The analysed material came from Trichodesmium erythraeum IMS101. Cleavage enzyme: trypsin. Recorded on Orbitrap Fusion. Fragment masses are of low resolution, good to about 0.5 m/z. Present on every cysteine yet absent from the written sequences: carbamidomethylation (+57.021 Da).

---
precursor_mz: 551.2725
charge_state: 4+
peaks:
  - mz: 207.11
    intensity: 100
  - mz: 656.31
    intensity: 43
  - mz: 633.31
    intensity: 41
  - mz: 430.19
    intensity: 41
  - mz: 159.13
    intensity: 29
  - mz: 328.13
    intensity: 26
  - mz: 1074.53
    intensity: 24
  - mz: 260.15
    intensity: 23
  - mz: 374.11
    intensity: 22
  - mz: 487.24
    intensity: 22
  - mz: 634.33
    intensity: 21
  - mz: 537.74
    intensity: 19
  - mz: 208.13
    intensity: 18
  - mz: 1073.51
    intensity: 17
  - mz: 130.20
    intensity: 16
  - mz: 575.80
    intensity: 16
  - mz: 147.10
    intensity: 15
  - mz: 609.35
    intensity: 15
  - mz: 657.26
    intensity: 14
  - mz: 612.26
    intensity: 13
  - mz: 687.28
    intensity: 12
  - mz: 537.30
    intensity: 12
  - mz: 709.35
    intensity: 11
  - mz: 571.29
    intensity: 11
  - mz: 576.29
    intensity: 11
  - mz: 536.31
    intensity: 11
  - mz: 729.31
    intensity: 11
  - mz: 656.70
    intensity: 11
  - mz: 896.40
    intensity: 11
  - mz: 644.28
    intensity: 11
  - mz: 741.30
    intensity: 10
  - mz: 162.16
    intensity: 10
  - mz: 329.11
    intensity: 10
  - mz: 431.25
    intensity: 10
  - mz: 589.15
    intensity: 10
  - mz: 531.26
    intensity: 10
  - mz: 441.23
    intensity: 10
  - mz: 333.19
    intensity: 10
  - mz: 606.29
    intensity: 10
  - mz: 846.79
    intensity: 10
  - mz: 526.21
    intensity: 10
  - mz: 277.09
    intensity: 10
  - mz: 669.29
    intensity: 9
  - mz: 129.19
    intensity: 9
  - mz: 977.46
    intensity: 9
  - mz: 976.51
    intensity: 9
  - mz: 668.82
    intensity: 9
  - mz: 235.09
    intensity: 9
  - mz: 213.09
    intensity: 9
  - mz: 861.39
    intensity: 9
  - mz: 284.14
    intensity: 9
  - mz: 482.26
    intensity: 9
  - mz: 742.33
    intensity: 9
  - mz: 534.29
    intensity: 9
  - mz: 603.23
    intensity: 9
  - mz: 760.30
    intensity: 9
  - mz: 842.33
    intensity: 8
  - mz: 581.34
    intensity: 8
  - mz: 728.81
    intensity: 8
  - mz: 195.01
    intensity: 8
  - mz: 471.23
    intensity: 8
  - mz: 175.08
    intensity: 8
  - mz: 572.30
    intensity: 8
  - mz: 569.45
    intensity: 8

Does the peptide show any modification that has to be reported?
No.

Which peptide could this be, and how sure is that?
SFWGHTLYHPDDLPFEIK (secure)

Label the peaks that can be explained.
147.10  y1
159.13  W immonium
207.11  a2
235.09  b2
260.15  y2
536.31  y4
537.30  y9²⁺
575.80  y14³⁺
633.31  y5
634.33  y5 isotope
687.28  y11²⁺
728.81  b12²⁺
861.39  y7
976.51  y8
1073.51  y9

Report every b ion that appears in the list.
b2 and b12.

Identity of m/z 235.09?
m/z 235.09 = b2; the first 2 residues (SF), charge 1+.

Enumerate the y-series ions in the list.
y1, y2, y4, y5, y7, y8, y9, y11 and y14.

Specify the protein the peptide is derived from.
Cryptochrome DASH (Tery_4538, Q10W56), residues 132 to 149.